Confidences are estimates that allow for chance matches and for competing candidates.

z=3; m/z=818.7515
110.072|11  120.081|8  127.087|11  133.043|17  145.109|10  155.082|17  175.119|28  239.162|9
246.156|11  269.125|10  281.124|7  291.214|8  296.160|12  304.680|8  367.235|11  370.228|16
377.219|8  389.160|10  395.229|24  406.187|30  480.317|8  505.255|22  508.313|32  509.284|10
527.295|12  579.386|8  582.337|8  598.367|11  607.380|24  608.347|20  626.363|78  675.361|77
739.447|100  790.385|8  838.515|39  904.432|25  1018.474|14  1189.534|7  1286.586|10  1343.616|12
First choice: (+144.10)-SPPTVLVIC(+57.02)GPGNNGGDGLVC(+57.02)AR (prob. 99%)
Chemical formula: C100[13C]3H172N31[15N]O33S2; Calculated mass: 2453.2277 Da; Error: +2.0 ppm; Matched intensity: 86%; Cleavages seen: 15 of 22; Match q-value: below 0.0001; Organism: Mus musculus; Neutral mass: 2453.233 Da; Stretches of unproven order: S1-T4, I8-C9, G12-N13, G18-L19
Peak labels: {"int GP-CO": 127.087, "C(cam) immonium": 133.043, "intact tag": 145.109, "int GP": 155.082, "y1": 175.119, "y2": 246.156, "int PGN": 269.125, "int PPT": 296.160, "y3-NH3": 389.160, "int PPTV": 395.229, "y3": 406.187, "y4": 505.255, "int PPTVL": 508.313, "b4-H2O": 509.284, "b4": 527.295, "a5": 598.367, "int PPTVLV": 607.380, "b5-H2O": 608.347, "b5": 626.363, "y6": 675.361, "b6": 739.447, "y7": 790.385, "b7": 838.515, "y9": 904.432, "y10": 1018.474, "y12": 1189.534, "y13": 1286.586, "y14": 1343.616}

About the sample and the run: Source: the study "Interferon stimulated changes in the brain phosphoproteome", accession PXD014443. The sample was obtained from Mus musculus. Conditions of this sample: material: primary astrocytes; extract: singly phosphorylated peptides; fraction: 2. Proteins were digested with trypsin. Acquired on Q Exactive.